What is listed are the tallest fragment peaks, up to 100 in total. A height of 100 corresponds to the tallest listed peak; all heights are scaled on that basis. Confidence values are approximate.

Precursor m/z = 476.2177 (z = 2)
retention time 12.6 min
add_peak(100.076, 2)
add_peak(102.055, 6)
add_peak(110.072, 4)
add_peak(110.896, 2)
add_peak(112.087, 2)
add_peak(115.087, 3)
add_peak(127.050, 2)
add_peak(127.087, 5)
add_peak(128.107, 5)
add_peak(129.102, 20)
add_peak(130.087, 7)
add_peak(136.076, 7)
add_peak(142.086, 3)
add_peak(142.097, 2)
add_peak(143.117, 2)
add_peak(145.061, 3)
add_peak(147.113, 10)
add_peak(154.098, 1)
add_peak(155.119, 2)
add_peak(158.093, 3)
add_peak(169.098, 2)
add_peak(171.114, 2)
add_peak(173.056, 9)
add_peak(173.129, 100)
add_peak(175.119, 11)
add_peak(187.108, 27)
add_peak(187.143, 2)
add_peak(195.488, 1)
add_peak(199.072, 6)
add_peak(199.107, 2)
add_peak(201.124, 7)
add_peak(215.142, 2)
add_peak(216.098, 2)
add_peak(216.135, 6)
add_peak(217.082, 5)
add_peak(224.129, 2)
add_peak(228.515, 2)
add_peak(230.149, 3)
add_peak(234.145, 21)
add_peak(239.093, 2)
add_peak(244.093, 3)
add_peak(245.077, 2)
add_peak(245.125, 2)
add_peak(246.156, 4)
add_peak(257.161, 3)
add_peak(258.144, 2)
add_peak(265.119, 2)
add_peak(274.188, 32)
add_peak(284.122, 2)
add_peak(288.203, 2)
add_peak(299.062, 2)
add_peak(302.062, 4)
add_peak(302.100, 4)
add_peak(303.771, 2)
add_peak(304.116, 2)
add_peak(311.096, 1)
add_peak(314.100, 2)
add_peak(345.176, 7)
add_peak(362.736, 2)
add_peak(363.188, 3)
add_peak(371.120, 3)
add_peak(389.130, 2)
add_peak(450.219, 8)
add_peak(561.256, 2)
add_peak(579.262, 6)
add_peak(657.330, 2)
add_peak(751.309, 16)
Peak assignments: [(147.11, "y1"), (234.15, "y2"), (363.19, "y3"), (450.22, "y4"), (579.26, "y5"), (751.31, "y7"), (201.12, "b2"), (258.14, "b3"), (129.10, "y1-H2O"), (130.09, "y1-NH3"), (216.14, "y2-H2O"), (345.18, "y3-H2O"), (561.26, "y5-H2O"), (173.13, "a2"), (230.15, "a3"), (143.12, "internal LG-CO"), (145.06, "internal GD-CO"), (171.11, "internal LG"), (173.06, "internal GD"), (199.07, "internal ES-H2O"), (217.08, "internal ES"), (245.08, "internal DE"), (302.10, "internal GDE"), (304.12, "internal SES"), (389.13, "internal GDES"), (102.06, "immonium E")]
Putative IDs:
1. SLGDESESK (99%)
PTMs: none | Chemical formula: C37H62N10O19 | Mass error: +1.7 ppm | Explained intensity: 61% | Bond coverage: 7 of 8

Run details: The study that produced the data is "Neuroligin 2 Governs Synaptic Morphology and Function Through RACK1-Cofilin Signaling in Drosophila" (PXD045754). The sample is from Drosophila melanogaster. The study asks how Drosophila Neuroligin 2 (DNlg2) controls F-actin assembly at the neuromuscular junction. Mass spectrometry was used to find DNlg2-interacting proteins. One experiment used GFP-Trap pull-down of EGFP-tagged DNlg2 against a GFP-only control. The other used GST pull-downs of the extracellular and intracellular DNlg2 fragments incubated with adult fly head lysate. Conditions of this sample: extract: affinity pull-down. enzyme=trypsin. Peptides were fragmented with HCD and the spectra were recorded on Q Exactive.